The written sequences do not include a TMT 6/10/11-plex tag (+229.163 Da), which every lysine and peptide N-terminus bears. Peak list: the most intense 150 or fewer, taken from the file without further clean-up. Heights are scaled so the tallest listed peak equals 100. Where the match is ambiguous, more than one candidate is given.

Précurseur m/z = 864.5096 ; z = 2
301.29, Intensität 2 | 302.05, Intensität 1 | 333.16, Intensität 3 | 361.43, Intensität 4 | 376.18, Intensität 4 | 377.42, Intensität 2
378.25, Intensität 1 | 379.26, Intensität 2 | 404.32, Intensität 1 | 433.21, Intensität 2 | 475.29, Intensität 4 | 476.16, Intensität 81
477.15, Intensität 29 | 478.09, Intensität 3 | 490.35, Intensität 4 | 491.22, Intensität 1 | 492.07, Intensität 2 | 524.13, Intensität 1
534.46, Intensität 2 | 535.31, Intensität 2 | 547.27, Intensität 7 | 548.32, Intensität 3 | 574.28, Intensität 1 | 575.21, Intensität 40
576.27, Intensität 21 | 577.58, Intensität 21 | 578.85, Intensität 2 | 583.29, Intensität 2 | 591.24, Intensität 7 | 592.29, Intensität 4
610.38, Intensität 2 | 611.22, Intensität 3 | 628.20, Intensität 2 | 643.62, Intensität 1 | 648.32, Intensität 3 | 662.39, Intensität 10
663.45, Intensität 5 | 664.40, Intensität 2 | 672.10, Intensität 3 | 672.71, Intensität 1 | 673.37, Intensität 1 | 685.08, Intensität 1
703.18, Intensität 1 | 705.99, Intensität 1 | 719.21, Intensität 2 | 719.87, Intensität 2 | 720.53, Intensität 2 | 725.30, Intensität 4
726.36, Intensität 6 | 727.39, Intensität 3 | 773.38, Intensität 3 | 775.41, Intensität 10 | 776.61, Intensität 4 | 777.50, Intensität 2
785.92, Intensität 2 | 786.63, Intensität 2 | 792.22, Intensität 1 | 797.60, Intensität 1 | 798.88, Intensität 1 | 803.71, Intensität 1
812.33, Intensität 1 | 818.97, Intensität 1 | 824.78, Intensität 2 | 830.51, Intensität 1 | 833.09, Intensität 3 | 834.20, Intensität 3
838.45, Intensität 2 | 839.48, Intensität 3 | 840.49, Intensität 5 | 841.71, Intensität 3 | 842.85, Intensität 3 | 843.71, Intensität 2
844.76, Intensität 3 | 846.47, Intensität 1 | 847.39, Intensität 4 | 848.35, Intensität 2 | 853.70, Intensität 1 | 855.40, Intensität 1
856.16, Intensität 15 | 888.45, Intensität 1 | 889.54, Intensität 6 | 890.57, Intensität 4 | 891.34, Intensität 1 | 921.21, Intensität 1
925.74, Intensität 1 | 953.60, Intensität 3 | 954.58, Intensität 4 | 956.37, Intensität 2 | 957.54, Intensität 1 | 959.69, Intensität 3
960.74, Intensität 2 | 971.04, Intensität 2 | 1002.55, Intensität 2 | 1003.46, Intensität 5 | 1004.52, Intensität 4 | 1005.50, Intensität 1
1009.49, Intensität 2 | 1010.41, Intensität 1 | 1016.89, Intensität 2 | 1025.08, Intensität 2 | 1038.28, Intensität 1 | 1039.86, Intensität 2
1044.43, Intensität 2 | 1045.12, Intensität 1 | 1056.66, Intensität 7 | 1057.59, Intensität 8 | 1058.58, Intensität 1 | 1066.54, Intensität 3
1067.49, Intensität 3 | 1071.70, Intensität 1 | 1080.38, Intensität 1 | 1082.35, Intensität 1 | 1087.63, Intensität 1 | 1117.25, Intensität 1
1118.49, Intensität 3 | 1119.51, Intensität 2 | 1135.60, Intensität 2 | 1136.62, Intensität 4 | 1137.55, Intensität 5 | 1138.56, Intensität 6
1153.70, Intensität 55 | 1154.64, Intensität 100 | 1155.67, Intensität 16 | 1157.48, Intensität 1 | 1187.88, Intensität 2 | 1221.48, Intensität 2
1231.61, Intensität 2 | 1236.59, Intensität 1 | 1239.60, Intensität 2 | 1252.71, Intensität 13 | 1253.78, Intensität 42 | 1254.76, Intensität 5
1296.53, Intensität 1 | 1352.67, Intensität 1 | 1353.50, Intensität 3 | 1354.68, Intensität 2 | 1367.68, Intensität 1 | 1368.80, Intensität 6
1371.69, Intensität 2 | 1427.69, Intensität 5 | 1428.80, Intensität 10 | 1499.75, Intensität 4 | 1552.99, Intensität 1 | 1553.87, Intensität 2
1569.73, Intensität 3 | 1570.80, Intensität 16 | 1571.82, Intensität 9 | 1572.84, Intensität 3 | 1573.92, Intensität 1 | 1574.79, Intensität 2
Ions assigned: {"333.16": "a1", "376.18": "y1", "476.16": "b2", "477.15": "b2 13C", "490.35": "y2", "491.22": "y2 13C", "547.27": "a3", "575.21": "b3", "577.58": "y9(2+)", "591.24": "y3", "592.29": "y3 13C", "662.39": "y4", "663.45": "y4 13C", "775.41": "y5", "776.61": "y5 13C", "840.49": "b6", "856.16": "precursor-NH3(2+)", "953.60": "b7", "959.69": "y7", "960.74": "y7 13C", "1056.66": "y8", "1066.54": "b8", "1067.49": "b8 13C", "1135.60": "y9-H2O", "1136.62": "y9-NH3", "1137.55": "b9", "1153.70": "y9", "1252.71": "y10"}
Peptide candidates:
- MDVPPAILATNK, 99%
Explained intensity: 43%; Taxon: Homo sapiens

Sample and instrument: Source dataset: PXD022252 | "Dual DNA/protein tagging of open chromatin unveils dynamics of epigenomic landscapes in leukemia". Sample species: Homo sapiens. Experimental condition: material: nuclear lysate; extract: streptavidin enrichment of biotin-tagged chromatin proteins. Proteins were proteolysed with trypsin. MS/MS on LTQ Orbitrap, fragmentation by CID. Expect fragment mass errors of up to 0.5 m/z.